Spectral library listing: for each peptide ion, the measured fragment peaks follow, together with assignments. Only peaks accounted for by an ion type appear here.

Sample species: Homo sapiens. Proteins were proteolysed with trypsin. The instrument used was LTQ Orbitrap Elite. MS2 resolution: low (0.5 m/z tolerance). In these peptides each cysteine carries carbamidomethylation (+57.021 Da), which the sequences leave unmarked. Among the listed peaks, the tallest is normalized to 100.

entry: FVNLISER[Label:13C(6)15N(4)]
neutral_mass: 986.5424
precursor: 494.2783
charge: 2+
mzs: [219.07,247.09,361.19,401.23,484.93,514.24,570.22,587.27,656.31,741.40]
intensities: [15,10,7,20,100,18,7,7,11,37]
assignment: ["a2","b2","b3","y3","precursor-H2O++","y4","b5-NH3","b5","b6-H2O","y6"]
Certainty: firm, 99%

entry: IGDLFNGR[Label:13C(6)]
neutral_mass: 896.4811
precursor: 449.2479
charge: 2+
mzs: [171.06,286.14,352.24,371.25,399.25,439.95,499.35,528.32,546.27,612.41,727.46,784.52]
intensities: [8,20,17,16,17,100,55,6,8,19,29,30]
assignment: ["b2","b3","y3","a4","b4","precursor-H2O++","y4","b5-H2O","b5","y5","y6","y7"]
Certainty: firm, 99%